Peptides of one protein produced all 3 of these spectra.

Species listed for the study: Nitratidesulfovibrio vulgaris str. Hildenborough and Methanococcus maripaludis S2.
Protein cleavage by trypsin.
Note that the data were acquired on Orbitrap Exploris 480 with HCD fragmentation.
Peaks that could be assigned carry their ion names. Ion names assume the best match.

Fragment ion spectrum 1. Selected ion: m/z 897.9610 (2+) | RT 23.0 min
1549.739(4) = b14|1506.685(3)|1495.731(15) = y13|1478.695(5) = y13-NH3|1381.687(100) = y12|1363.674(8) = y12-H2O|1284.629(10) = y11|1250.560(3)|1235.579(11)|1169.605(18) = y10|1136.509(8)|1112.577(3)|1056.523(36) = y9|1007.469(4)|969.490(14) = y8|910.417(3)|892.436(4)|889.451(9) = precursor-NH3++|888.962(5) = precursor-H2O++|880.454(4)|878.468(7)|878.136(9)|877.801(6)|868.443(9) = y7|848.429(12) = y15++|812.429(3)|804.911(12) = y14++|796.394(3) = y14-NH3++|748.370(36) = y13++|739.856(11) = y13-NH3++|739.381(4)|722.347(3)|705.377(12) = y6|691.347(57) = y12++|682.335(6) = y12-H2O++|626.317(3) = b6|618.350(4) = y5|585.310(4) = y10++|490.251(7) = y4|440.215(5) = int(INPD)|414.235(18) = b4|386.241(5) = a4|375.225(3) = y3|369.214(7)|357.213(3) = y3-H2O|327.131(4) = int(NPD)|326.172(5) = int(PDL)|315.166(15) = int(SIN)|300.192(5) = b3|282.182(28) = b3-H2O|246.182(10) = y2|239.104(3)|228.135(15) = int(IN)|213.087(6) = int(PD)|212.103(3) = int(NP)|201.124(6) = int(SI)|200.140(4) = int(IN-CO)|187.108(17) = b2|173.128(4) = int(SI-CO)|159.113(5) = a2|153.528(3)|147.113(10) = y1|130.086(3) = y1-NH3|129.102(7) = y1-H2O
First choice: VSINPDLSTYSKDEVK [0.99]

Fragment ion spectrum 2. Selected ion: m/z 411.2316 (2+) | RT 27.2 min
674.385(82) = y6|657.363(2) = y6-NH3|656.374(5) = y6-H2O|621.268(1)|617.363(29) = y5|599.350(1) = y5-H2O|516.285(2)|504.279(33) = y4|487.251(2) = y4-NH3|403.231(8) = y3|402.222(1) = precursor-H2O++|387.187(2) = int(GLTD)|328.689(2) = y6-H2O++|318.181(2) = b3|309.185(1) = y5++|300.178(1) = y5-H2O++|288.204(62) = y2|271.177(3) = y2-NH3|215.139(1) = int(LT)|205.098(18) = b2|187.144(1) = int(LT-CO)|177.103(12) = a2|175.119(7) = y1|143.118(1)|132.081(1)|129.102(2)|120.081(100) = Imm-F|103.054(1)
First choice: FGLTDIR [0.99]

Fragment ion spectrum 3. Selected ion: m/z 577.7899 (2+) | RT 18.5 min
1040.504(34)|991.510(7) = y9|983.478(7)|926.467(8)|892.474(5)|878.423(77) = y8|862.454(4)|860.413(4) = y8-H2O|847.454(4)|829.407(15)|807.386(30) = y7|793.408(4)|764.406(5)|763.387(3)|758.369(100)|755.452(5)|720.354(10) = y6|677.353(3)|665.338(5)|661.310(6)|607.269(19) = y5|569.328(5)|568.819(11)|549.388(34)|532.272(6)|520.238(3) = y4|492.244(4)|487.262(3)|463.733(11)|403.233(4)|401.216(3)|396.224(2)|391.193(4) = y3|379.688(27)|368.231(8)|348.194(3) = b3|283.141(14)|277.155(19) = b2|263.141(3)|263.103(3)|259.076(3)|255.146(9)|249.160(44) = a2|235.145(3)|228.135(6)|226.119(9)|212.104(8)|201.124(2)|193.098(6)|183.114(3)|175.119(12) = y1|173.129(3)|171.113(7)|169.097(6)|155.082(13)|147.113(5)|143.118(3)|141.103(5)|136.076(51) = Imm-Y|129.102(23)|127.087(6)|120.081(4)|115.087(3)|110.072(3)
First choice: YLASLSESER [0.99]

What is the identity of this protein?
Phenylalanine--tRNA ligase alpha subunit (pheS, Q6LX56, Methanococcus maripaludis).

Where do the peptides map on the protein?
VSINPDLSTYSKDEVK (142-157), YLASLSESER (346-355), FGLTDIR (477-483).

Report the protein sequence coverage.
A total of 33 of 500 residues (7%).